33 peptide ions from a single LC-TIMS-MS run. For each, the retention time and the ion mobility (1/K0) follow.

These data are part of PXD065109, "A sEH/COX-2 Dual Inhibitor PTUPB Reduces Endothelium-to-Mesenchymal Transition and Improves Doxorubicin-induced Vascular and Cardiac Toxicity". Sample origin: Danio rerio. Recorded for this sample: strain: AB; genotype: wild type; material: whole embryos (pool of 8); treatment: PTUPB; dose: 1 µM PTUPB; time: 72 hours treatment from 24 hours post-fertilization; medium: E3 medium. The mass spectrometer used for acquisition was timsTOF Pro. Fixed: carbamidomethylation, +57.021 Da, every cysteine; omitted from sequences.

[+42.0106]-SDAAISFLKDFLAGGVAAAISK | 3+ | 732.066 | 69.2 min | 0.985
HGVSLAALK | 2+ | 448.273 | 29.0 min | 0.779
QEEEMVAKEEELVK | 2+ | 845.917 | 61.8 min | 1.106
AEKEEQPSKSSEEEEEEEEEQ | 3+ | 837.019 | 19.0 min | 0.876
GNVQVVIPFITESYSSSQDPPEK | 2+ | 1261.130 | 66.9 min | 1.247
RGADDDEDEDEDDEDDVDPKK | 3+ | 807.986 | 19.8 min | 0.899
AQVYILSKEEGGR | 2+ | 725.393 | 29.7 min | 0.978
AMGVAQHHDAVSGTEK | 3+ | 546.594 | 19.4 min | 0.822
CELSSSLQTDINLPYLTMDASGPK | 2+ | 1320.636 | 66.7 min | 1.322
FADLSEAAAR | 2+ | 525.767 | 29.6 min | 0.814
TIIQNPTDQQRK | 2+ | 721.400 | 23.5 min | 0.976
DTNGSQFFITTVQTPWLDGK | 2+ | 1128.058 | 67.0 min | 1.209
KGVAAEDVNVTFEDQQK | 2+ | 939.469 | 60.0 min | 1.068
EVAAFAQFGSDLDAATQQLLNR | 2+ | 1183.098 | 67.6 min | 1.239
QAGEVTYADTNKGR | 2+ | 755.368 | 20.1 min | 0.996
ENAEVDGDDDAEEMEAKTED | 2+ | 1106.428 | 35.2 min | 1.149
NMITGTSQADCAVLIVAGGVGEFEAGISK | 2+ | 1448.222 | 67.5 min | 1.377
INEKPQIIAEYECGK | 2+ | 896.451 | 62.7 min | 1.076
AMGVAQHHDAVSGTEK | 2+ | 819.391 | 19.5 min | 1.042
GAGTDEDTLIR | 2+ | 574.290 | 27.3 min | 0.849
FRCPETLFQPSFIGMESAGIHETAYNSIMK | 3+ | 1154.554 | 68.4 min | 1.097
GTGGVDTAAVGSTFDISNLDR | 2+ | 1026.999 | 58.6 min | 1.125
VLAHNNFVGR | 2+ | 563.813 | 24.8 min | 0.884
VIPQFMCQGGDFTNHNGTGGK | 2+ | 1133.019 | 67.5 min | 1.226
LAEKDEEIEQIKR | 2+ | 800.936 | 24.6 min | 1.023
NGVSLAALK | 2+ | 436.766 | 33.9 min | 0.751
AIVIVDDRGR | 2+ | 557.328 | 27.3 min | 0.864
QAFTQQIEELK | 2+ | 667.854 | 56.2 min | 0.956
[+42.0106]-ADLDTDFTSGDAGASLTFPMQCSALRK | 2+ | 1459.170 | 66.2 min | 1.354
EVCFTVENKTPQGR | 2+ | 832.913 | 60.2 min | 1.066
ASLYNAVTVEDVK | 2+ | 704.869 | 55.8 min | 0.947
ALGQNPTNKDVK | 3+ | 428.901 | 19.4 min | 0.704
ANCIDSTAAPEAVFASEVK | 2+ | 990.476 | 57.7 min | 1.142